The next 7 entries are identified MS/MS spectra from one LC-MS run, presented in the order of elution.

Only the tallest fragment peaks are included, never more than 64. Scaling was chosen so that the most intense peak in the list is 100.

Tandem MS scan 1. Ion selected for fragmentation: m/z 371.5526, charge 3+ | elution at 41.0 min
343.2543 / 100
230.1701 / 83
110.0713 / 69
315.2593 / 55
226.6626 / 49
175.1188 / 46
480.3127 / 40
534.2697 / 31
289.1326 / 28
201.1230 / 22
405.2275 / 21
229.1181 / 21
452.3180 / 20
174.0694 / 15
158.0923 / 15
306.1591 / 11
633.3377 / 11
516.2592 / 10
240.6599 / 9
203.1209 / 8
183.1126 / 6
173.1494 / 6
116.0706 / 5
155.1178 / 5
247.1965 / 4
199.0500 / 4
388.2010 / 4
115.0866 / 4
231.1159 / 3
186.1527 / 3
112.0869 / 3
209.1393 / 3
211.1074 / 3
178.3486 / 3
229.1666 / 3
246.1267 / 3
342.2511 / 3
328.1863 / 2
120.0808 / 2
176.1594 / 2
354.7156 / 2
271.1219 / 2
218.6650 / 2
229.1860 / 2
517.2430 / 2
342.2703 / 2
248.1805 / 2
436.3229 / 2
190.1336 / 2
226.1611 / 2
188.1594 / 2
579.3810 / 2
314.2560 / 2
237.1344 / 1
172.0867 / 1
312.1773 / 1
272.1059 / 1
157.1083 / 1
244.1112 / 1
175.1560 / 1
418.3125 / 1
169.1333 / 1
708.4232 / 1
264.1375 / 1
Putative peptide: [+229.1629]-LHVEVMR, probability 99%
Chemical formula: C46[13C]4H86N13[15N]O12S | Error: -1.4 ppm | Explained intensity: 81% | Bonds covered: 6 of 6 | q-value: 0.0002 | Measured neutral mass: 1111.636 Da | Order not fixed by the main ion series: none
Assignments: {"343.2543": "b1+", "230.1701": "tag ion", "110.0713": "immonium H", "315.2593": "a1+", "175.1188": "y1+", "480.3127": "b2+", "534.2697": "y4+", "289.1326": "y2-NH3+", "201.1230": "internal-VE-CO", "405.2275": "y3+", "229.1181": "internal-VE", "452.3180": "a2+", "158.0923": "y1-NH3+", "306.1591": "y2+", "633.3377": "y5+", "516.2592": "y4-H2O+", "240.6599": "b2++", "203.1209": "internal-VM-CO", "388.2010": "y3-NH3+", "231.1159": "internal-VM", "112.0869": "immonium R-NH3", "209.1393": "internal-HV-CO", "211.1074": "internal-VE-H2O", "328.1863": "internal-VEV", "354.7156": "b4++", "517.2430": "y4-NH3+", "579.3810": "b3+", "237.1344": "internal-HV", "157.1083": "y1-H2O+", "708.4232": "b4+"}

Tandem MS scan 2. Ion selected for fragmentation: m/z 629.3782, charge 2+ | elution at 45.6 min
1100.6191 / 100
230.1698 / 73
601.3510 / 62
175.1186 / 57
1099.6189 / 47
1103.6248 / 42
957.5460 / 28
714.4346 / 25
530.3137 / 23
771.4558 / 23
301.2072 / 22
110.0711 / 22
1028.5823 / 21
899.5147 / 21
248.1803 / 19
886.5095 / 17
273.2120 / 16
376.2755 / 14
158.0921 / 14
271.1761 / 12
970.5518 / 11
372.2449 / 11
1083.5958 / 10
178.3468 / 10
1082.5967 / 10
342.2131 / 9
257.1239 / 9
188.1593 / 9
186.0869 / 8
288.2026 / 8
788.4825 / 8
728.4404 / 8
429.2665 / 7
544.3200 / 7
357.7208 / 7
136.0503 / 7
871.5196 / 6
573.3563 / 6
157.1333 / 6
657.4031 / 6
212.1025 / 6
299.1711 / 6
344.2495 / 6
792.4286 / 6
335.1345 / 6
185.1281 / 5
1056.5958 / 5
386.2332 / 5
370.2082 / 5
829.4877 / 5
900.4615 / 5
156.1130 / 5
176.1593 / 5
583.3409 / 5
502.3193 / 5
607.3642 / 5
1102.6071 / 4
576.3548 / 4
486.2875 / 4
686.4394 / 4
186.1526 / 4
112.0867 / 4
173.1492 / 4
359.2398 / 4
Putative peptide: [+229.1629]-AAGTALGQALR, probability 99%
Chemical formula: C51[13C]4H97N16[15N]O16 | Error: +1.2 ppm | Explained intensity: 58% | Bonds covered: 10 of 10 | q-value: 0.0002 | Measured neutral mass: 1256.742 Da | Order not fixed by the main ion series: none
Assignments: {"230.1698": "tag ion", "601.3510": "b5+", "175.1186": "y1+", "957.5460": "y10+", "714.4346": "b6+", "530.3137": "b4+", "771.4558": "b7+", "301.2072": "b1+", "899.5147": "b8+", "886.5095": "y9+", "273.2120": "a1+", "158.0921": "y1-NH3+", "271.1761": "y2-NH3+", "970.5518": "b9+", "372.2449": "b2+", "342.2131": "y3-NH3+", "257.1239": "internal-GQA", "186.0869": "internal-GQ", "288.2026": "y2+", "728.4404": "y7+", "429.2665": "b3+", "544.3200": "y5+", "871.5196": "a8+", "573.3563": "a5+", "157.1333": "internal-AL-CO", "657.4031": "y6+", "299.1711": "internal-LGQ", "344.2495": "a2+", "185.1281": "internal-AL", "370.2082": "internal-ALGQ", "829.4877": "y8+", "583.3409": "b5-H2O+", "502.3193": "a4+", "686.4394": "a6+", "112.0867": "immonium R-NH3", "359.2398": "y3+"}

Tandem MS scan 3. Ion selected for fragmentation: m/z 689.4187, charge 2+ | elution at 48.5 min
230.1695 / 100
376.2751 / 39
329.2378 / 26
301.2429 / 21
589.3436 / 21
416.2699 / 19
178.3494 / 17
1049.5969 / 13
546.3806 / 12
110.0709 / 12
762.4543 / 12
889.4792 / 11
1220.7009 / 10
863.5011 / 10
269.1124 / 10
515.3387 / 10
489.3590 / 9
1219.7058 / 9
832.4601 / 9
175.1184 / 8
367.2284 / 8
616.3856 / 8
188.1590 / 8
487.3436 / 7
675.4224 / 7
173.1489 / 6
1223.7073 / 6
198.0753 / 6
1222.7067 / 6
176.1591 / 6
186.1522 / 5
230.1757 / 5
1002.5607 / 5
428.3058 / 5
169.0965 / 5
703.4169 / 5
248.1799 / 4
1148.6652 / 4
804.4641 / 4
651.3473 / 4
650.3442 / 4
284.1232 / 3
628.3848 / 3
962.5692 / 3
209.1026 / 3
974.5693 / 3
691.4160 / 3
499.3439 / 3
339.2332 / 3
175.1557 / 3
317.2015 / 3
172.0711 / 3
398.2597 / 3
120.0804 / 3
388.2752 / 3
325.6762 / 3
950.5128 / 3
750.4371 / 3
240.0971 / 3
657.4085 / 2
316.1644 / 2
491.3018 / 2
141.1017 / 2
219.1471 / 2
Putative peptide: [+229.1629]-VSVTSEGIK[+229.1629], probability 99%
Chemical formula: C55[13C]8H110N12[15N]2O19 | Error: -3.8 ppm | Explained intensity: 61% | Bonds covered: 8 of 8 | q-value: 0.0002 | Measured neutral mass: 1376.823 Da | Order not fixed by the main ion series: none
Assignments: {"230.1695": "tag ion", "376.2751": "y1+", "329.2378": "b1+", "301.2429": "a1+", "416.2699": "b2+", "1049.5969": "y8+", "546.3806": "y3+", "762.4543": "y5+", "889.4792": "b7+", "863.5011": "y6+", "515.3387": "b3+", "489.3590": "y2+", "832.4601": "b6+", "616.3856": "b4+", "487.3436": "a3+", "675.4224": "y4+", "1002.5607": "b8+", "703.4169": "b5+", "804.4641": "a6+", "962.5692": "y7+", "974.5693": "a8+", "398.2597": "b2-H2O+", "388.2752": "a2+", "657.4085": "y4-H2O+"}

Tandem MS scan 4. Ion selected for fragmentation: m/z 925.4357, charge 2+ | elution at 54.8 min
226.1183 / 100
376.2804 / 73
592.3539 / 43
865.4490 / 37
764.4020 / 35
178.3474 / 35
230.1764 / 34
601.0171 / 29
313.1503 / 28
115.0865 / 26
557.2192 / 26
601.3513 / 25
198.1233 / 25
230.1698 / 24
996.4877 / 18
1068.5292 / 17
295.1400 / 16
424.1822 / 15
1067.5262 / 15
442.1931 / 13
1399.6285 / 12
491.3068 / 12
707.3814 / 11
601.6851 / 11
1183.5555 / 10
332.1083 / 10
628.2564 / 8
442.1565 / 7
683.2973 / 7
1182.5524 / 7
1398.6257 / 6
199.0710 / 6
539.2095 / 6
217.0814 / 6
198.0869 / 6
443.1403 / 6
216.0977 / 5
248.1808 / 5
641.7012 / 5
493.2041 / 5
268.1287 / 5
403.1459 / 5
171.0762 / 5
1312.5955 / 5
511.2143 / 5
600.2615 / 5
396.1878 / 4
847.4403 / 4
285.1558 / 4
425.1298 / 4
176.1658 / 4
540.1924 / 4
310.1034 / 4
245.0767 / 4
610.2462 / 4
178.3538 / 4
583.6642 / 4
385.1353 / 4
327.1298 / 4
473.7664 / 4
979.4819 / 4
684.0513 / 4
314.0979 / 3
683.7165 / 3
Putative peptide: [+42.0106]-ALPQSEDAMTGDTDK[+229.1629], probability 99%
Chemical formula: C73[13C]4H125N18[15N]O31S | Error: -2.5 ppm | Explained intensity: 46% | Bonds covered: 10 of 14 | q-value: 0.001 | Measured neutral mass: 1848.857 Da | Order not fixed by the main ion series: A1-Q4, S5-E6
Assignments: {"376.2804": "y1+", "592.3539": "y3+", "865.4490": "y6+", "764.4020": "y5+", "313.1503": "internal-PQS", "557.2192": "internal-PQSED", "230.1698": "tag ion", "996.4877": "y7+", "1068.5292": "y8+ M+1", "295.1400": "internal-PQS-H2O", "1067.5262": "y8+", "442.1931": "internal-PQSE", "491.3068": "y2+", "707.3814": "y4+", "332.1083": "internal-SED", "628.2564": "internal-PQSEDA", "1182.5524": "y9+", "1398.6257": "y11+", "403.1459": "internal-SEDA", "847.4403": "y6-H2O+", "314.0979": "internal-SED-H2O"}

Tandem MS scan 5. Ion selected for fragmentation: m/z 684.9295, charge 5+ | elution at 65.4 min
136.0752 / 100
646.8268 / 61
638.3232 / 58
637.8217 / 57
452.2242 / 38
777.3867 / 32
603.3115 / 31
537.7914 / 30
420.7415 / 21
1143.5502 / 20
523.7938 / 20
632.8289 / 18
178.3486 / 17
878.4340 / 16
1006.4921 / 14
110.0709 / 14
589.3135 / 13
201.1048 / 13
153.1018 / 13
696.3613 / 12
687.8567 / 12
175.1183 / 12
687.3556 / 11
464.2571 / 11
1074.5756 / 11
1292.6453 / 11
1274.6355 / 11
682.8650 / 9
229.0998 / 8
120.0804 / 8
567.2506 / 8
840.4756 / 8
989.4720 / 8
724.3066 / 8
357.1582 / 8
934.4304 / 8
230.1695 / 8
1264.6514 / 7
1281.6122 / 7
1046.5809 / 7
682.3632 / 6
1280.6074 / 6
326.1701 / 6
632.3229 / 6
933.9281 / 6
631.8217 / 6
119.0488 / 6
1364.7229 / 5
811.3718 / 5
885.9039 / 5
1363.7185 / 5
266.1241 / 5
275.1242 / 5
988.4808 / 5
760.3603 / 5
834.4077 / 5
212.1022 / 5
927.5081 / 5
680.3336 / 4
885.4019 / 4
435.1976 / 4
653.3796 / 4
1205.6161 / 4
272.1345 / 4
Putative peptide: [+229.1629]-LRPEDSFMSVYPMQTEHHQTPLDYNR, probability 99%
Chemical formula: C147[13C]4H227N40[15N]O46S2 | Error: -3.5 ppm | Explained intensity: 85% | Bonds covered: 17 of 25 | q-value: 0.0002 | Measured neutral mass: 3419.611 Da | Order not fixed by the main ion series: L1-D5, M13-E16, Y24-N25
Assignments: {"136.0752": "immonium Y", "646.8268": "b9++", "638.3232": "b9-H2O++ M+1", "637.8217": "b9-H2O++", "452.2242": "y3+", "777.3867": "y6+", "603.3115": "b8++", "537.7914": "b7++", "420.7415": "b5++", "1143.5502": "y9+", "878.4340": "y7+", "1006.4921": "y8+", "110.0709": "immonium H", "201.1048": "internal-PM-CO", "696.3613": "b10++", "687.8567": "b10-H2O++ M+1", "175.1183": "y1+", "687.3556": "b10-H2O++", "464.2571": "b6++", "1074.5756": "b7+", "1292.6453": "b9+", "1274.6355": "b9-H2O+", "229.0998": "internal-PM", "120.0804": "immonium F", "567.2506": "y4+", "840.4756": "b5+", "989.4720": "y8-NH3+", "724.3066": "internal-PMQTEH", "357.1582": "internal-PMQ", "934.4304": "y15++ M+1", "230.1695": "tag ion", "1264.6514": "a9+", "1281.6122": "y10+ M+1", "1046.5809": "a7+", "1280.6074": "y10+", "326.1701": "internal-PLD", "933.9281": "y15++", "811.3718": "y13-NH3++", "885.9039": "y14++ M+1", "266.1241": "internal-HQ", "275.1242": "y4-H2O++", "988.4808": "y8-H2O+", "760.3603": "y6-NH3+", "927.5081": "b6+", "680.3336": "y5+", "885.4019": "y14++", "435.1976": "y3-NH3+", "1205.6161": "b8+", "272.1345": "y2-NH3+"}

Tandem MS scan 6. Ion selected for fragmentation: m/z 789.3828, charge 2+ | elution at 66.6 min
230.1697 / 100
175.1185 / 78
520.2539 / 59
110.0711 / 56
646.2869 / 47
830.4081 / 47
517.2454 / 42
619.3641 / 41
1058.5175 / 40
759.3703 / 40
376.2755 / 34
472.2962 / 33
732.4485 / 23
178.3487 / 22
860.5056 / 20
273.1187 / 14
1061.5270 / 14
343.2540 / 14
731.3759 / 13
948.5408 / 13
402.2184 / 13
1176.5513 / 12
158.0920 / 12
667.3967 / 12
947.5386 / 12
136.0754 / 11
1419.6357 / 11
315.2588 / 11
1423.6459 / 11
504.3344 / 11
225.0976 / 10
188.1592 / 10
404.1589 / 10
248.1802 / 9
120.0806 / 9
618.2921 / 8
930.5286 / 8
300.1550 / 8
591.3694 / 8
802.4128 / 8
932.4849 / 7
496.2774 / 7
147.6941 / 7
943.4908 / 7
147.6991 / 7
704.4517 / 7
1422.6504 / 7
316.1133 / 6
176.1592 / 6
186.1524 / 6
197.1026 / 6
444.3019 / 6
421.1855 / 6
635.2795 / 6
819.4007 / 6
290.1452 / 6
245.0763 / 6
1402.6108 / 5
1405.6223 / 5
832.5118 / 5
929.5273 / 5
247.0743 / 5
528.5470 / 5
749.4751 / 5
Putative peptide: [+229.1629]-GDDELAIDVMDR, probability 99%
Chemical formula: C62[13C]4H109N16[15N]O25S | Error: -6.0 ppm | Explained intensity: 56% | Bonds covered: 10 of 11 | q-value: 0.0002 | Measured neutral mass: 1576.751 Da | Order not fixed by the main ion series: G1-D2
Assignments: {"230.1697": "tag ion", "175.1185": "y1+", "520.2539": "y4+", "646.2869": "b4+", "830.4081": "b6+", "517.2454": "b3+", "1058.5175": "b8+", "759.3703": "b5+", "273.1187": "y2-NH3+", "1061.5270": "y9+", "731.3759": "a5+", "402.2184": "b2+", "1176.5513": "y10+", "158.0920": "y1-NH3+", "404.1589": "y3-NH3+", "618.2921": "a4+", "300.1550": "internal-AID", "802.4128": "a6+", "932.4849": "y8+", "943.4908": "b7+", "421.1855": "y3+", "635.2795": "y5+", "819.4007": "y7+", "290.1452": "y2+", "245.0763": "internal-DE", "247.0743": "internal-MD"}
Further peaks fit a co-eluting peptide: [+229.1629]-IEFLQSHENQEIYQK[+229.1629], charge 3, m/z 788.76; its peaks: y1+ 376.2755, b2+ 472.2962, y2+ 504.3344, b3+ 619.3641, y3+ 667.3967, b4+ 732.4485, b5+ 860.5056, b6+ 947.5386

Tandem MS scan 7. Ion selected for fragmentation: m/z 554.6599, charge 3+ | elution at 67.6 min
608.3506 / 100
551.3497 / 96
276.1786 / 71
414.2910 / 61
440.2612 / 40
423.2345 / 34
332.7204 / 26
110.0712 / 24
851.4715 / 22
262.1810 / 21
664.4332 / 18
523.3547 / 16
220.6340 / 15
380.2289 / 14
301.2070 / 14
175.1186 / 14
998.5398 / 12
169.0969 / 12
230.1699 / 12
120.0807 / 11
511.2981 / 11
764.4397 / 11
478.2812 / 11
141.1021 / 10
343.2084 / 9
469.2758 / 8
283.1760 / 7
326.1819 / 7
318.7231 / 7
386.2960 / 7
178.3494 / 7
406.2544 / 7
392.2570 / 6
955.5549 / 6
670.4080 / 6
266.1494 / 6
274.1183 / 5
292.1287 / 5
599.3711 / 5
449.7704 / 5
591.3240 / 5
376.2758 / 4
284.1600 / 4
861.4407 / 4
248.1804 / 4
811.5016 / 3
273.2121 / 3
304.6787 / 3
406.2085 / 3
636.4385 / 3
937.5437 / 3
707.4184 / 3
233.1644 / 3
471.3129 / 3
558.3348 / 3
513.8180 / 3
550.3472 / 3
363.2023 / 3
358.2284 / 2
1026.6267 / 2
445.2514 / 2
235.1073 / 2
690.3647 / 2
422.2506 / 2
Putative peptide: [+229.1629]-ALHLFSGVPAPPAR, probability 99%
Chemical formula: C75[13C]4H125N20[15N]O18 | Error: -2.2 ppm | Explained intensity: 86% | Bonds covered: 12 of 13 | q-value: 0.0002 | Measured neutral mass: 1660.958 Da | Order not fixed by the main ion series: P12-A13
Assignments: {"608.3506": "y6+", "551.3497": "b3+", "276.1786": "b3++", "414.2910": "b2+", "440.2612": "y4+", "423.2345": "y4-NH3+", "332.7204": "b4++", "110.0712": "immonium H", "851.4715": "y9+", "664.4332": "b4+", "523.3547": "a3+", "220.6340": "y4++", "301.2070": "b1+", "175.1186": "y1+", "998.5398": "y10+", "169.0969": "internal-PA", "230.1699": "tag ion", "120.0807": "immonium F", "511.2981": "y5+", "764.4397": "y8+", "478.2812": "b7++", "141.1021": "internal-PA-CO", "343.2084": "y3+", "469.2758": "b7-H2O++", "326.1819": "y3-NH3+", "386.2960": "a2+", "406.2544": "b5++", "955.5549": "b7+", "266.1494": "internal-PAP", "274.1183": "internal-FSG-H2O", "292.1287": "internal-FSG", "449.7704": "b6++", "591.3240": "y6-NH3+", "811.5016": "b5+", "273.2121": "a1+", "304.6787": "y6++", "636.4385": "a4+", "937.5437": "b7-H2O+", "707.4184": "y7+", "363.2023": "internal-PAPP", "235.1073": "internal-FS", "422.2506": "y4-H2O+"}

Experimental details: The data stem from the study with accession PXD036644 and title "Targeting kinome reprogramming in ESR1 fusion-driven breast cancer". Species listed for the study: Homo sapiens and Mus musculus. The digest was prepared with trypsin. Fragmentation: HCD; instrument: LTQ Orbitrap.